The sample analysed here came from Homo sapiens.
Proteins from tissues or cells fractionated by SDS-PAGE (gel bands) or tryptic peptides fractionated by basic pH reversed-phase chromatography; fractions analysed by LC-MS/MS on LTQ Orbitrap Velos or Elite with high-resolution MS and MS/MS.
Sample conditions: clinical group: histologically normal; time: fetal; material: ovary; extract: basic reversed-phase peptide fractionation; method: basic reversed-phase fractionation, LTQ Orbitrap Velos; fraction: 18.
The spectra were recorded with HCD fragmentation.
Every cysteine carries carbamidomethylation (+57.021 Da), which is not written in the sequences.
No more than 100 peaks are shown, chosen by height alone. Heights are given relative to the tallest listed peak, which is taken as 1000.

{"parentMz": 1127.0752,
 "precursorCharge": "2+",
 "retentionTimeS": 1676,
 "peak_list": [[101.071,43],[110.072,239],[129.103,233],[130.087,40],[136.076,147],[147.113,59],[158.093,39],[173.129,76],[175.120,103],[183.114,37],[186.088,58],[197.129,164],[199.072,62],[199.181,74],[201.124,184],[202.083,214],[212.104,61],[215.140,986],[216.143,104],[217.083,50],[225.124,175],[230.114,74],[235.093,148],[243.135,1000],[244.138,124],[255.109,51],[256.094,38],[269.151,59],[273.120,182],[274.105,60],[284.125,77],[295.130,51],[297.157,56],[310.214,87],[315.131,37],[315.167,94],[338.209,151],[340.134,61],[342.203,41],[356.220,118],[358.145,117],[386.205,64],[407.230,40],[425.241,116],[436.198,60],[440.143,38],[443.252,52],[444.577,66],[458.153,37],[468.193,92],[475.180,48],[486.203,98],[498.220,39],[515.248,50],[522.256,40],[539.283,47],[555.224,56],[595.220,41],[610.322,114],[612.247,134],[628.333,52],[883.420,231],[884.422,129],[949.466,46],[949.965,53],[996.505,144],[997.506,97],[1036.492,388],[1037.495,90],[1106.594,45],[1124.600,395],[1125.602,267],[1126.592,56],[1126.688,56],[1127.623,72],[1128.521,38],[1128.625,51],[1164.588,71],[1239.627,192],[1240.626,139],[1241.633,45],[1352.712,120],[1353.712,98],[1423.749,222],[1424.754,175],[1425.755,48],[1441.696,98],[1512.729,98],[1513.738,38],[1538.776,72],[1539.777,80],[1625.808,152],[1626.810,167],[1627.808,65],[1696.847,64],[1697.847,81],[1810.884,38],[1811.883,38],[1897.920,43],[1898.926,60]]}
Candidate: ELISNASDALDKIRYESLTD - 0.99
Monoisotopic mass: 2252.1172 Da | Error: +8.3 ppm | Neutral mass: 2252.136 Da
Explained peaks:
136.076,imm. Y
158.093,internal NA-CO
173.129,internal IS-CO
183.114,internal IS-H2O
186.088,internal NA
201.124,internal IS
202.083,internal SN
215.140,a2
216.143,a2 M+1
217.083,y2-H2O
225.124,b2-H2O
235.093,y2
243.135,b2
244.138,b2 M+1
255.109,internal SNA-H2O
256.094,internal ASD-H2O
273.120,internal SNA
274.105,internal ASD
297.157,internal ISN-H2O
315.167,internal ISN
338.209,b3-H2O
356.220,b3
386.205,internal ISNA
425.241,b4-H2O
443.252,b4
539.283,b5-H2O
610.322,b6-H2O
628.333,b6
883.420,y7
884.422,y7 M+1
949.466,y17++
949.965,y17++ M+1
996.505,y8
997.506,y8 M+1
1106.594,y9-H2O
1124.600,y9
1125.602,y9 M+1
1239.627,y10
1240.626,y10 M+1
1241.633,y10 M+2
1352.712,y11
1353.712,y11 M+1
1423.749,y12
1424.754,y12 M+1
1425.755,y12 M+2
1538.776,y13
1539.777,y13 M+1
1625.808,y14
1626.810,y14 M+1
1627.808,y14 M+2
1696.847,y15
1697.847,y15 M+1
1810.884,y16
1811.883,y16 M+1
1897.920,y17
1898.926,y17 M+1